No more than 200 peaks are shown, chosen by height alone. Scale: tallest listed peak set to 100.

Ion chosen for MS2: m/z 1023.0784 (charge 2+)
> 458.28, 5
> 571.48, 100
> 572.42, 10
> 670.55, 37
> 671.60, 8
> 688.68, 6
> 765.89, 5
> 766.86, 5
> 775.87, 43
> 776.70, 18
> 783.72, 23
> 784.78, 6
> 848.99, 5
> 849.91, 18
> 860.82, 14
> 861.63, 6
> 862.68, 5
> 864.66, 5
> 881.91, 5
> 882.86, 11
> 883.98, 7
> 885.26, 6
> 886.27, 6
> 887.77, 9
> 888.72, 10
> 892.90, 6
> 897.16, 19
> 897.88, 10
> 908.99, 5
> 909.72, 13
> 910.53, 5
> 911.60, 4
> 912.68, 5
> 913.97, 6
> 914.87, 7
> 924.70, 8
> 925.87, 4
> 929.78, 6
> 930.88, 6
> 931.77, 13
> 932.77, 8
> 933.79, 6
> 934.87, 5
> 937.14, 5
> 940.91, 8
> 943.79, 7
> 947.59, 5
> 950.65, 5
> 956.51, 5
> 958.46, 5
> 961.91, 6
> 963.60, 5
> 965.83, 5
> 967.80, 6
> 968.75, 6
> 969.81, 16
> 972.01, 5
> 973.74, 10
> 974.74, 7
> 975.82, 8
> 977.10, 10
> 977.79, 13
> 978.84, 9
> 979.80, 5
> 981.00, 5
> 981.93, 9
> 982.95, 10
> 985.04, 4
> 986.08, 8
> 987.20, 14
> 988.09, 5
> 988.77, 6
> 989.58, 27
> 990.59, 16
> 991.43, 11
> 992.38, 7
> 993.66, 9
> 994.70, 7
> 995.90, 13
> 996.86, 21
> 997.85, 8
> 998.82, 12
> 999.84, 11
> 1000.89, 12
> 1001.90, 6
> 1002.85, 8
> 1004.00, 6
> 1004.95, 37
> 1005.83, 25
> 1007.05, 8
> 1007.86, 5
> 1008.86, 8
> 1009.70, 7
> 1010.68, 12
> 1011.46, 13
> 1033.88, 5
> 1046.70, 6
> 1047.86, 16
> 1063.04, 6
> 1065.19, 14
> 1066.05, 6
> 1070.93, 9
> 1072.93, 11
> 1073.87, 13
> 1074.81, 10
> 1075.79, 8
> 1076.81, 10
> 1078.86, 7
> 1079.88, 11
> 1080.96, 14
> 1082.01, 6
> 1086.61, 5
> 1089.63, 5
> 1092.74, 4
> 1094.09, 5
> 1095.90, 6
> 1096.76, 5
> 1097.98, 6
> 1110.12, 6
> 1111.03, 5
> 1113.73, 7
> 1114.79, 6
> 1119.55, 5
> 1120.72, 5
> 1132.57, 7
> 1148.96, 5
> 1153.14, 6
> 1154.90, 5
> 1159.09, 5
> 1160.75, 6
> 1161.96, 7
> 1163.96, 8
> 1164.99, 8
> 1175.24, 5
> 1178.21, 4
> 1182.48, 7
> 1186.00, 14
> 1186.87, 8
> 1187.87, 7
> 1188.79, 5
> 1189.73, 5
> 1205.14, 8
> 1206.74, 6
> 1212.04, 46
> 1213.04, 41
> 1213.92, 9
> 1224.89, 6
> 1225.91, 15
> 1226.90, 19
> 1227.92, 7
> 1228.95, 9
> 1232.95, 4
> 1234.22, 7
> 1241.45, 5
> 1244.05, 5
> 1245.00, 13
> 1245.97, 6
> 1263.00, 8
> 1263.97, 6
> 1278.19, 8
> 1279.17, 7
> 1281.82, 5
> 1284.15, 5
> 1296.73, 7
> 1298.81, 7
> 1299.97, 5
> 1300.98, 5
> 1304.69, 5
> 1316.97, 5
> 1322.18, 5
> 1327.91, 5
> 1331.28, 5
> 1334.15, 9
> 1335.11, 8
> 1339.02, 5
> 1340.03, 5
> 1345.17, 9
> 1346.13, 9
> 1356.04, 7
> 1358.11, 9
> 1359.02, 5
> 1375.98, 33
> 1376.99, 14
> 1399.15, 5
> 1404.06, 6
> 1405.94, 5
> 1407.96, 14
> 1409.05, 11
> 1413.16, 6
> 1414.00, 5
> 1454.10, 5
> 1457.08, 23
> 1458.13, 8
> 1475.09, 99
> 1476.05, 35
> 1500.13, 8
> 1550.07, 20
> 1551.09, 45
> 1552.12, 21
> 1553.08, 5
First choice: VVLAYSGGLDTSVIVPWLR
Posterior probability: 99%
Alternative assignments: nothing close
Molecular formula: C96H153N23O26 | Monoisotopic mass: 2044.1357 Da | Precursor mass error: +3.2 ppm | Share of listed intensity explained: 25% | Backbone bonds with an ion: 9 of 18 | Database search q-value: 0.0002 | Order taken from the database: V2-G7, G8-L9, P16-R19
Ions assigned:
- y4, 571.48
- y4 isotope, 572.42
- y5, 670.55
- y5 isotope, 671.60
- y6, 783.72
- y6 isotope, 784.78
- b9, 860.82
- b9 isotope, 861.63
- y7, 882.86
- y7 isotope, 883.98
- y8, 969.81
- y18++, 973.74
- y9, 1070.93
- b11, 1076.81
- y10, 1186.00
- y10 isotope, 1186.87
- y12, 1356.04
- b14, 1375.98
- b14 isotope, 1376.99
- b15-H2O, 1457.08
- b15-H2O isotope, 1458.13
- b15, 1475.09
- b15 isotope, 1476.05

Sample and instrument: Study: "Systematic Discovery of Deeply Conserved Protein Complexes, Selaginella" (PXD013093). Sample: Selaginella moellendorffii. Sample conditions: run type: fraction series; material: green tissue; extract: native protein extract, size exclusion chromatography; fraction: SEC fraction 20. The enzyme used for digestion was trypsin. Acquired on Orbitrap Fusion Lumos. Fragment m/z values are accurate only to about 0.5.